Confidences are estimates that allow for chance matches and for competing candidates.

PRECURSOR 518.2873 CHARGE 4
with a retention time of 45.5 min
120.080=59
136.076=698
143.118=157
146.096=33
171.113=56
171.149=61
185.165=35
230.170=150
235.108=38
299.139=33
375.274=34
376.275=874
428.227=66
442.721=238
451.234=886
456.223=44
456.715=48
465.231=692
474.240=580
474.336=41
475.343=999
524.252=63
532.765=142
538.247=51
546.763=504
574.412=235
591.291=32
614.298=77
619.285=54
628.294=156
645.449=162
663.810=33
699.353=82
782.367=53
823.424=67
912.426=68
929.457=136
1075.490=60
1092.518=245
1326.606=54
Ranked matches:
#1 [+229.1629]-EDPQT[-18.0106]FYYAVAVVK[+229.1629] [85%]
Mods: a TMT 6/10/11-plex tag on the N-terminus, dehydration on T5 and a TMT 6/10/11-plex tag on K14 | Chemical formula: C93[13C]8H150N18[15N]2O26 | Monoisotopic mass: 2069.1239 Da | Error: -1.8 ppm | Matched intensity: 58% | Backbone bonds with an ion: 8 of 13 | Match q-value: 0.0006 | Precursor neutral mass: 2069.120 Da | Order not shown by the fragments: E1-D2, P3-Q4, T5-F6, Y8-V10
Ions assigned: y2 (475.343), y1 (376.275), Imm-Y (136.076), b2 (474.240), b7 (1092.518), y3 (574.412), y4 (645.449), int(AV-CO) (143.118), cleaved tag (230.170), b6 (929.457), b4 (699.353), b6-NH3 (912.426), b7-NH3 (1075.490), Imm-F (120.080), int(AV) (171.113), int(PQT[-18.0106]FY) (619.285), int(PQT[-18.0106]F) (456.223), int(YA) (235.108)

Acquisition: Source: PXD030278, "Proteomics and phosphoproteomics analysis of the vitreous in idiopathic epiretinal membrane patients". The sample was sourced from Homo sapiens. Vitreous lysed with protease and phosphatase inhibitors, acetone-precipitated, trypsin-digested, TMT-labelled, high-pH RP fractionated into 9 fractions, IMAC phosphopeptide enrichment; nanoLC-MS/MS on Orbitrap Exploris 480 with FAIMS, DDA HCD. Conditions of this sample: material: vitreous humor. The proteins had been digested by trypsin. Instrument: Orbitrap Exploris 480, HCD.